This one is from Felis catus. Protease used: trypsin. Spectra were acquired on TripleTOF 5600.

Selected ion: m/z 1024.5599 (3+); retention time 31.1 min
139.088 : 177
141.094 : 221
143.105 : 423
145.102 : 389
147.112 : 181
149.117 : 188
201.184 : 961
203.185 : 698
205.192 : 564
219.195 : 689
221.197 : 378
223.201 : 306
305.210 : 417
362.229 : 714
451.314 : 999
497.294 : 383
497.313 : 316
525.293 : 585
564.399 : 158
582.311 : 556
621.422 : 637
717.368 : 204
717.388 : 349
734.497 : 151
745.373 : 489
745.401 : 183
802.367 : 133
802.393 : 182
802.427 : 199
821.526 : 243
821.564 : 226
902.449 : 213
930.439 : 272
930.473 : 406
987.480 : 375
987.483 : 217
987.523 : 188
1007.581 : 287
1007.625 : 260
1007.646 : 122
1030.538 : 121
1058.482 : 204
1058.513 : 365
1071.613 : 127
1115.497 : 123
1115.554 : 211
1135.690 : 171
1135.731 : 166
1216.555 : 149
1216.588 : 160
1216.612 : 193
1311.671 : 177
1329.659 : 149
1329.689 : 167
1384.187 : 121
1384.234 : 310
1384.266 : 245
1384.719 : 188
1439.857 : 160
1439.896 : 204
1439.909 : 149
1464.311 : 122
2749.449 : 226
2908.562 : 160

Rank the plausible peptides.
[+304.2054]-GYGYGQGAGTLSTDK[+304.2054]GESLGIK[+304.2054], probability 0.99

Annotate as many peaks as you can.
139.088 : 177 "?"
141.094 : 221 "?"
143.105 : 423 "?"
145.102 : 389 "?"
147.112 : 181 "?"
149.117 : 188 "?"
201.184 : 961 "?"
203.185 : 698 "?"
205.192 : 564 "?"
219.195 : 689 "?"
221.197 : 378 "?"
223.201 : 306 "?"
305.210 : 417 "cleaved tag"
362.229 : 714 "b1"
451.314 : 999 "y1"
497.294 : 383 "a2"
497.313 : 316 "?"
525.293 : 585 "b2"
564.399 : 158 "y2"
582.311 : 556 "b3"
621.422 : 637 "y3"
717.368 : 204 "?"
717.388 : 349 "?"
734.497 : 151 "y4"
745.373 : 489 "b4"
745.401 : 183 "?"
802.367 : 133 "?"
802.393 : 182 "b5"
802.427 : 199 "?"
821.526 : 243 "y5"
821.564 : 226 "?"
902.449 : 213 "?"
930.439 : 272 "?"
930.473 : 406 "b6"
987.480 : 375 "?"
987.483 : 217 "b7"
987.523 : 188 "?"
1007.581 : 287 "y14^2"
1007.625 : 260 "?"
1007.646 : 122 "?"
1030.538 : 121 "?"
1058.482 : 204 "?"
1058.513 : 365 "b8"
1071.613 : 127 "y16^2"
1115.497 : 123 "?"
1115.554 : 211 "b9"
1135.690 : 171 "?"
1135.731 : 166 "?"
1216.555 : 149 "?"
1216.588 : 160 "b10"
1216.612 : 193 "?"
1311.671 : 177 "b11-18"
1329.659 : 149 "?"
1329.689 : 167 "b11"
1384.187 : 121 "?"
1384.234 : 310 "?"
1384.266 : 245 "?"
1384.719 : 188 "?"
1439.857 : 160 "?"
1439.896 : 204 "?"
1439.909 : 149 "y8"
1464.311 : 122 "?"
2749.449 : 226 "?"
2908.562 : 160 "?"

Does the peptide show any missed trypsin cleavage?
Number missed: 1, directly after K15.